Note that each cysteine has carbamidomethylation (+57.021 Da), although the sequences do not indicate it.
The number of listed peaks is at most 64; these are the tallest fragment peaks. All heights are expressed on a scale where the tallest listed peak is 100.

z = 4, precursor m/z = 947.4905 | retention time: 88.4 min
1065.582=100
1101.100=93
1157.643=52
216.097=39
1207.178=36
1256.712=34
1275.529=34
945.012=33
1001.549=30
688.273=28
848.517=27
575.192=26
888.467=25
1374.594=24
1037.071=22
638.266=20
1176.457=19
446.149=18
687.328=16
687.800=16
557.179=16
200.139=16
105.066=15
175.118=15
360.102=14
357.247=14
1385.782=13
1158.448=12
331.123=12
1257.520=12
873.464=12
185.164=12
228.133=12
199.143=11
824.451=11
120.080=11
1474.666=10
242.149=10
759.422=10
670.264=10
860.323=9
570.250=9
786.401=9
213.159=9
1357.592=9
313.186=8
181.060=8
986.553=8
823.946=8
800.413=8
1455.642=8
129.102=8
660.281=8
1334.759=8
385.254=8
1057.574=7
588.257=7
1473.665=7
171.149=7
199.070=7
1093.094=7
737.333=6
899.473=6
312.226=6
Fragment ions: int. VV-CO (171.149), y1 (175.118), int. VL-CO (185.164), b2-NH3 (199.070), int. VV (199.143), int. VL (213.159), b2 (216.097), int. QL (242.149), int. VVL (312.226), int. LAGA (313.186), b3 (331.123), int. DDE (360.102), y3 (385.254), b4 (446.149), b5-H2O (557.179), b5 (575.192), a6 (660.281), b6-H2O (670.264), b6 (688.273), y13(2+) (759.422), y14(2+) (823.946), y14(2+)+i (824.451), y7 (848.517), b8 (860.323), y15(2+) (888.467), y16(2+) (945.012), y17(2+) (1001.549), y18(2+) (1037.071), y19(2+) (1065.582), y20(2+) (1101.100), y21(2+) (1157.643), b12-H2O (1158.448), b12 (1176.457), y22(2+) (1207.178), y23(2+) (1256.712), b13-H2O (1257.520), b13 (1275.529), y25(2+) (1334.759), b14 (1374.594), b15-H2O (1455.642), b15 (1473.665), b15+i (1474.666)
Ranking:
* SQDDEIGDGTTGVVVLAGALLEEAEQLLDRGIHPIR	high, 99%
Formula: C162H268N46O58; Error: -2.8 ppm; Share of listed intensity explained: 79%; Bonds covered: 22 of 35; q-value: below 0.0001; Protein: T-complex protein 1 subunit epsilon (CCT5, P48643); Measured neutral mass: 3785.933 Da

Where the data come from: Sample: Homo sapiens. Digested with trypsin. Acquired on LTQ Orbitrap Velos with HCD.